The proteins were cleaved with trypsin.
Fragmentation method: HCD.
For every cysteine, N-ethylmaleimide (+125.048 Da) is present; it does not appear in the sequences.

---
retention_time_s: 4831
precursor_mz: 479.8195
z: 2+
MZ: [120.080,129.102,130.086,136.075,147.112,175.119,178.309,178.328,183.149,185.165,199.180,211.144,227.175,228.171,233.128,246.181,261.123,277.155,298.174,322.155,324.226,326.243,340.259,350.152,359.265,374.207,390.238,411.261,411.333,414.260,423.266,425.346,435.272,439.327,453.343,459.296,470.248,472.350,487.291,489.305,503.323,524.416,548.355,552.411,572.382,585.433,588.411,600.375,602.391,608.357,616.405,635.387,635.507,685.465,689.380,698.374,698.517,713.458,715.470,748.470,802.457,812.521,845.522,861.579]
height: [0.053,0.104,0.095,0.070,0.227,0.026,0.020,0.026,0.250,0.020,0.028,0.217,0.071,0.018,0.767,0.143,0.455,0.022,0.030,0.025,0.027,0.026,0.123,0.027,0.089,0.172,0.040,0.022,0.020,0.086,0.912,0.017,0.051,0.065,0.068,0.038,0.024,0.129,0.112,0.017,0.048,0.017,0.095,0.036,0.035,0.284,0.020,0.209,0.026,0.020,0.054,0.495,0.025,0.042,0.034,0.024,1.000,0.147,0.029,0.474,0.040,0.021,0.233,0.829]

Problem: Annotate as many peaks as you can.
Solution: 129.102: y1-H2O; 130.086: y1-NH3; 136.075: imm(Y); 147.112: y1; 199.180: int. LL-CO; 227.175: int. LL; 228.171: y2-H2O; 233.128: a2; 246.181: y2; 261.123: b2; 277.155: int. YL; 326.243: int. LLV; 340.259: int. LLL; 359.265: y3; 374.207: b3; 390.238: int. YLL; 439.327: int. LLLV; 453.343: int. LLLL; 459.296: a4; 472.350: y4; 487.291: b4; 503.323: int. YLLL; 572.382: a5; 585.433: y5; 600.375: b5; 685.465: a6; 698.517: y6; 713.458: b6; 812.521: b7; 861.579: y7

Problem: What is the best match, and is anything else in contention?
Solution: PYLLLLVK 99%

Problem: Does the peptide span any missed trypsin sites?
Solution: None were missed.